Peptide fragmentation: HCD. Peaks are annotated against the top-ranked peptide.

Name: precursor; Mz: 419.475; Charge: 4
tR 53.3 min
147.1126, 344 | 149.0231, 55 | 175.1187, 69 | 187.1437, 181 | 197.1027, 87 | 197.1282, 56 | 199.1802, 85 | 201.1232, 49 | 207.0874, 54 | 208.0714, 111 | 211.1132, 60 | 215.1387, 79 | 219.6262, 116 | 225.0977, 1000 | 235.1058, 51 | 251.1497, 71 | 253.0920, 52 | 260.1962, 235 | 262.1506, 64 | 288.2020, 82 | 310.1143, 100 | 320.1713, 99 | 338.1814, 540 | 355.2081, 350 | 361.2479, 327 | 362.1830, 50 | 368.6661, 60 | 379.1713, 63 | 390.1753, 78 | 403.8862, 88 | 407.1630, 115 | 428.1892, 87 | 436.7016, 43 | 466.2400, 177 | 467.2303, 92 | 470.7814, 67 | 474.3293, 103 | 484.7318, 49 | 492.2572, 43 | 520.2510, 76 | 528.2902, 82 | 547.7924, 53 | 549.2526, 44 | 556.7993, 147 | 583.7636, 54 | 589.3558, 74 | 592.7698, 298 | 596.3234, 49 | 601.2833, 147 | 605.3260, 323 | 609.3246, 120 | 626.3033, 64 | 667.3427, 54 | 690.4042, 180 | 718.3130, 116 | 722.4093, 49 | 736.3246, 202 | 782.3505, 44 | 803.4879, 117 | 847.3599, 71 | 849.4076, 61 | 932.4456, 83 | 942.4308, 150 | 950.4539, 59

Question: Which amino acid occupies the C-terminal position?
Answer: That is lysine (K).

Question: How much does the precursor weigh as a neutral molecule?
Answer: 1673.871 Da [(m/z − 1.00728) × 4].

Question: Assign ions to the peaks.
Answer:
m/z 147.1126: y1 +K
m/z 260.1962: y2 +L
m/z 361.2479: y3 +T
m/z 474.3293: y4 +I
m/z 589.3558: y5 +D
m/z 690.4042: y6 +T
m/z 803.4879: y7 +L
m/z 470.7814: y8 2+ +H
m/z 528.2902: y9 2+ +D
m/z 556.7993: y10 2+ +G
m/z 605.3260: y11 2+ +P
m/z 403.8862: y11 3+
m/z 225.0977: b2 +SH
m/z 338.1814: b3 +L
m/z 466.2400: b4 +Q
m/z 436.7016: b8 2+
m/z 601.2833: b11 2+ +LTD
m/z 547.7924: y10-H2O 2+
m/z 596.3234: y11-H2O 2+
m/z 207.0874: b2-H2O
m/z 320.1713: b3-H2O
m/z 718.3130: b7-NH3
m/z 428.1892: b8-NH3 2+
m/z 484.7318: b9-NH3 2+
m/z 592.7698: b11-NH3 2+
m/z 197.1027: a2
m/z 187.1437: internal LT-CO
m/z 197.1282: internal LT-H2O
m/z 215.1387: internal LT
m/z 251.1497: internal HL
m/z 253.0920: internal DH
m/z 310.1143: internal GDH
m/z 520.2510: internal PGDHL

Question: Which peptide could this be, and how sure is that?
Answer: SHLQPGDHLTDITLK
Conf.: 99%
Also possible: none

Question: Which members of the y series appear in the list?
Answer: y1, y2, y3, y4, y5, y6, y7, y8, y9, y10 and y11.